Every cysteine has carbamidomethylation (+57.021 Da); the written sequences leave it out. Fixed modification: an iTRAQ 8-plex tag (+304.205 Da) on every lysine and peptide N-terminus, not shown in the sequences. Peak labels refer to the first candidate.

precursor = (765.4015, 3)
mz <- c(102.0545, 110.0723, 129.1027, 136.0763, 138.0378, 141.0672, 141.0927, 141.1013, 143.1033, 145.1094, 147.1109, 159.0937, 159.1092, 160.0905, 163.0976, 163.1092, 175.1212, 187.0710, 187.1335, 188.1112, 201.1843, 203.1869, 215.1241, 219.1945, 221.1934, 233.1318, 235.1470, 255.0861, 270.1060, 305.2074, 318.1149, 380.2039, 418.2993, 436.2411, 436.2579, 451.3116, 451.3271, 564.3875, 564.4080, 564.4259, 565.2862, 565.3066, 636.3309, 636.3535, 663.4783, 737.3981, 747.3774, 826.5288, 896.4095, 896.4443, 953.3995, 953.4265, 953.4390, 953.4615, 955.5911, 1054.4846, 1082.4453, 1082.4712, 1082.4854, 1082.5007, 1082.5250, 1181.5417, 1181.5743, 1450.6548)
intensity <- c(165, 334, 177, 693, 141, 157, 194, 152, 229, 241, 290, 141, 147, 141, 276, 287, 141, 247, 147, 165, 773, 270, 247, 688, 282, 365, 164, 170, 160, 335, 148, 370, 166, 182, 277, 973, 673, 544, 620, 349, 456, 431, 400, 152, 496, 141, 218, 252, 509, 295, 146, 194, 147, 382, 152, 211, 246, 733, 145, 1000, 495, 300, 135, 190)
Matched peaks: 102.0545 imm(E), 136.0763 imm(Y), 436.2579 b1, 451.3116 y1, 564.4080 y2, 565.2862 b2, 636.3309 b3, 663.4783 y3, 747.3774 b4-H2O, 826.5288 y4, 896.4095 b5, 953.4390 b6, 955.5911 y5, 1054.4846 a7, 1082.4854 b7, 1181.5417 b8, 1450.6548 b11-H2O
Candidates:
1. MEAEMGEVGTEYVLK [99%]
Molecular formula: C86[13C]14H164N22[15N]2O32S2
Intensity explained: 31%
Bond coverage: 12 of 14
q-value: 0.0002
Neutral mass: 2293.183 Da

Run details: Sample: Arachis hypogaea. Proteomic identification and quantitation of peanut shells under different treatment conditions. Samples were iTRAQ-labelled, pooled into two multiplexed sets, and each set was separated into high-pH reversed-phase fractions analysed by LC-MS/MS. Conditions of this sample: run type: fraction series; material: shell; extract: high-pH reversed-phase peptide fraction; itraq channels: mixed treatment conditions. Proteolytic enzyme: trypsin. The mass spectrometer was TripleTOF 5600.